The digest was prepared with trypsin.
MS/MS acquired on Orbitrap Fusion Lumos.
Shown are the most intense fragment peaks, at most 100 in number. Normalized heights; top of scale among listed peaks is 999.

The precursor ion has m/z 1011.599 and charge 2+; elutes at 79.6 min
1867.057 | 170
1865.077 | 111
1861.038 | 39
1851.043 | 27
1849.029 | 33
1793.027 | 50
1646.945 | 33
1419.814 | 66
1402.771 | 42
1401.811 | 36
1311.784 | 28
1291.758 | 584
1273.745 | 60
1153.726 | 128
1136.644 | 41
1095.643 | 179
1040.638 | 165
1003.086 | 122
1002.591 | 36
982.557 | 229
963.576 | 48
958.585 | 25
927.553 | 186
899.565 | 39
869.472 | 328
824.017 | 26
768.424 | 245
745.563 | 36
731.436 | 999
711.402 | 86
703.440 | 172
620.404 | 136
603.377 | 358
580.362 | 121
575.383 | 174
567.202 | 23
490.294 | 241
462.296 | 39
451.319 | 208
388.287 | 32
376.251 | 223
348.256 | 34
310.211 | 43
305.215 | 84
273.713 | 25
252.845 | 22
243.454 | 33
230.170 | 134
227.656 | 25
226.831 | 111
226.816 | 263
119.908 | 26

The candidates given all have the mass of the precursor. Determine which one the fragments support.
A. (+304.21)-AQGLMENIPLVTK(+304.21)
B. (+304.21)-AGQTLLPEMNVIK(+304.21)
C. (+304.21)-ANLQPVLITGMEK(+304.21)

Option C. Ion matches (b and y): 4 for A, 4 for B and 18 for C.

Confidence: 0.99
Fragment annotation: 451.319 (y1 +K(+304.21)) | 580.362 (y2 +E) | 711.402 (y3 +M) | 768.424 (y4 +G) | 869.472 (y5 +T) | 982.557 (y6 +I) | 1095.643 (y7 +L) | 1291.758 (y9 +PV) | 1419.814 (y10 +Q) | 1646.945 (y12 +NL) | 376.251 (b1 +(+304.21)-A) | 490.294 (b2 +N) | 603.377 (b3 +L) | 731.436 (b4 +Q) | 927.553 (b6 +PV) | 1040.638 (b7 +L) | 1153.726 (b8 +I) | 1311.784 (b10 +TG) | 1273.745 (y9-H2O) | 1401.811 (y10-H2O) | 348.256 (a1) | 462.296 (a2) | 575.383 (a3) | 703.440 (a4) | 899.565 (a6) | 1002.591 (prec-H2O++) | 1003.086 (prec-NH3++) | 310.211 (internal PVL) | 305.215 (tag ion)